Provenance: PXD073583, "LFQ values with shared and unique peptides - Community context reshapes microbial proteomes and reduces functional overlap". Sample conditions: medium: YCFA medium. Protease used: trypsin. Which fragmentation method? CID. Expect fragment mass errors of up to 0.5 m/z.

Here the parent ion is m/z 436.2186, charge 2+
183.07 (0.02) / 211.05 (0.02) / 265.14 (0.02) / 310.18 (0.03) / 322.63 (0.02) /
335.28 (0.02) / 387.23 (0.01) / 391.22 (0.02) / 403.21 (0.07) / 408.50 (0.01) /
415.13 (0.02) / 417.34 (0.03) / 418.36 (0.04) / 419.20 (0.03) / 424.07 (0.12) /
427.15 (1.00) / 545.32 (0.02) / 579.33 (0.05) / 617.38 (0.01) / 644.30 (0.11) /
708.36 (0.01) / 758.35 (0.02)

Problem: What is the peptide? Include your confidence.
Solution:
#1 QVGYNYK (95%)

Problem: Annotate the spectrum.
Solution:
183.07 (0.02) [?] / 211.05 (0.02) [?] / 265.14 (0.02) [?] / 310.18 (0.03) [y2] / 322.63 (0.02) [?] /
335.28 (0.02) [?] / 387.23 (0.01) [?] / 391.22 (0.02) [?] / 403.21 (0.07) [?] / 408.50 (0.01) [?] /
415.13 (0.02) [?] / 417.34 (0.03) [?] / 418.36 (0.04) [?] / 419.20 (0.03) [?] / 424.07 (0.12) [y3] /
427.15 (1.00) [parent-H2O^2] / 545.32 (0.02) [b5-NH3] / 579.33 (0.05) [?] / 617.38 (0.01) [?] / 644.30 (0.11) [y5] /
708.36 (0.01) [?] / 758.35 (0.02) [?]